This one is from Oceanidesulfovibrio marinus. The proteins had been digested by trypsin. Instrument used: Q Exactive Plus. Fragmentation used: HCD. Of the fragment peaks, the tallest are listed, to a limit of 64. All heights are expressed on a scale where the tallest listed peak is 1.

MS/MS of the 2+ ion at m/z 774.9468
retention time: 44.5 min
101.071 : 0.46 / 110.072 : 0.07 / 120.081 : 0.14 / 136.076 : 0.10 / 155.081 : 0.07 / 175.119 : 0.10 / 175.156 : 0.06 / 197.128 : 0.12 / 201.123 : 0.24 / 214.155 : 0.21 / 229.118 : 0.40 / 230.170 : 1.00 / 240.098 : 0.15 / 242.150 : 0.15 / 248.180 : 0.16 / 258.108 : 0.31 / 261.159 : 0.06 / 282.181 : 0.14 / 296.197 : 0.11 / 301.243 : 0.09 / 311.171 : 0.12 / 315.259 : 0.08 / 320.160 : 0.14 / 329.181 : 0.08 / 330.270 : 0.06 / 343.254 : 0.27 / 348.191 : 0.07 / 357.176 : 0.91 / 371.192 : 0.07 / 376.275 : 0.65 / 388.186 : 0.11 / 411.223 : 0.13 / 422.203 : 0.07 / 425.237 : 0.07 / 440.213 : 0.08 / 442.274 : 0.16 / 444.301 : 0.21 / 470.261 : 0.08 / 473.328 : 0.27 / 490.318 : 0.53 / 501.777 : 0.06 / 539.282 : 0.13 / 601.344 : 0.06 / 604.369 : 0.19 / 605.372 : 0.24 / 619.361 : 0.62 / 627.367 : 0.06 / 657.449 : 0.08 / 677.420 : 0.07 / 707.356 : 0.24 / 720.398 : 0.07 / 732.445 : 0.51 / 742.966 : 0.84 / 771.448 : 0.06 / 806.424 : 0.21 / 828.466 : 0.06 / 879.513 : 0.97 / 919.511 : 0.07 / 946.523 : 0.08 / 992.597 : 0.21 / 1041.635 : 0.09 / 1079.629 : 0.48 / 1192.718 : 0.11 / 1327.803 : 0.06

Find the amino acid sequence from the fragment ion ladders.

The precursor ion (m/z 774.9468, charge 2+) has a neutral mass of 1547.879 Da.

Reading the y ions from the C-terminus, with water plus a proton (19.018) as the start:
y1 376.275: +357.257 = K(+229.16)
y2 490.318: +114.043 = N
y3 619.361: +129.043 = E
y4 732.445: +113.084 = L/I
y5 879.513: +147.068 = F
y6 992.597: +113.084 = L/I
y7 1079.629: +87.032 = S
y8 1192.718: +113.089 = L/I
Subtract the last y ion from the whole peptide (MH+): 356.17 = an unread stretch

Beginning at a proton (1.007), read the b ions from the N-terminus:
b2 229.118: +228.111 = a gap that may be D + L/I, or E + V, or M + P (this step gives no order)
b3 357.176: +128.058 = Q
b4 470.261: +113.085 = L/I

Together the steps give (228.111 Da)QLSLFLENK[+229.1629], with each open stretch written as its mass. L stands for leucine or isoleucine, which have the same mass.

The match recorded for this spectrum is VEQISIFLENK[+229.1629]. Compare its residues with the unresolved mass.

VE weighs 228.111, for the gap of 228.111.
Its calculated mass is 1547.876 Da, and the precursor gives 1547.879.

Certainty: confident, 99%
Peak identities:
mz,ion
376.275,y1
490.318,y2
619.361,y3
732.445,y4
879.513,y5
992.597,y6
1079.629,y7
1192.718,y8
229.118,b2
357.176,b3
470.261,b4
539.282,b5-18
201.123,a2
329.181,a3
214.155,int. QI-28
240.098,int. EQ-18
242.150,int. QI
258.108,int. EQ
261.159,int. IF
348.191,int. SIF
371.192,int. EQI
101.071,immonium Q
120.081,immonium F
230.170,intact tag